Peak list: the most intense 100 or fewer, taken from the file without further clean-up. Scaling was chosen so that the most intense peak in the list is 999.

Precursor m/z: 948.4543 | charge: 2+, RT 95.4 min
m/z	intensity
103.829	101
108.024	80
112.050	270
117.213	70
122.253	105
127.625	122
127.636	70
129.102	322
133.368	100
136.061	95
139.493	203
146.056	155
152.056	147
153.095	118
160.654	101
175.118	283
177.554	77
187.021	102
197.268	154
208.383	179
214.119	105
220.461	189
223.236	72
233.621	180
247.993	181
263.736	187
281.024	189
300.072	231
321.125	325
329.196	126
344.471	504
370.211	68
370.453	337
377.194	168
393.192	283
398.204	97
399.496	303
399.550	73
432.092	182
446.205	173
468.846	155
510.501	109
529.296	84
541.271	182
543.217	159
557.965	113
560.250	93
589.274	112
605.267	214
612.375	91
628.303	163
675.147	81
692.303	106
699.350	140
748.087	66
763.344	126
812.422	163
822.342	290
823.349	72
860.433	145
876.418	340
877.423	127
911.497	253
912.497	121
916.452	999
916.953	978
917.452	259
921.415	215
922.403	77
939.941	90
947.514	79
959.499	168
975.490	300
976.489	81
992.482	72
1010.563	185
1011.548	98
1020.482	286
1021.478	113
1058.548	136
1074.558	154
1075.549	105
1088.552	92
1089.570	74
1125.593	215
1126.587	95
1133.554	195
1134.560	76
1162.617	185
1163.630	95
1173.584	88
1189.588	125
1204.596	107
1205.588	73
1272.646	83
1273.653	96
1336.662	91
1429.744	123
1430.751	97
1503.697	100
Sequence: KGEMNFDVVIASPDAM[+15.9949]R 99%
Precursor mass error: +1.2 ppm; Protein match: Large ribosomal subunit protein uL1 (rplA, P0A7L2); Observed mass: 1894.894 Da
Peak annotations: 175.118 -> y1, 393.192 -> y3, 446.205 -> b4, 541.271 -> y5-CH4SO, 543.217 -> b5-NH3, 560.250 -> b5, 605.267 -> y5, 628.303 -> y6-CH4SO, 692.303 -> y6, 763.344 -> y7, 812.422 -> y8-CH4SO, 822.342 -> b7, 823.349 -> b7 isotope, 876.418 -> y8, 877.423 -> y8 isotope, 911.497 -> y9-CH4SO, 912.497 -> y9-CH4SO isotope, 916.452 -> prec-CH4SO++, 916.953 -> prec-CH4SO++ isotope, 917.452 -> prec-CH4SO++ 2nd isotope, 921.415 -> b8, 939.941 -> prec-NH3++, 975.490 -> y9, 976.489 -> y9 isotope, 992.482 -> a9, 1010.563 -> y10-CH4SO, 1020.482 -> b9, 1021.478 -> b9 isotope, 1074.558 -> y10, 1125.593 -> y11-CH4SO, 1126.587 -> y11-CH4SO isotope, 1133.554 -> b10, 1134.560 -> b10 isotope, 1189.588 -> y11, 1204.596 -> b11, 1272.646 -> y12-CH4SO, 1273.653 -> y12-CH4SO isotope, 1336.662 -> y12, 1503.697 -> b14

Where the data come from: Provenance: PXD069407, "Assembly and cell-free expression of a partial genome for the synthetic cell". Experimental condition: material: cell-free expression reaction (PURE system); time: 16 h at 37 °C; extract: tryptic digest. Proteolysis was carried out with trypsin. Source instrument: Q Exactive.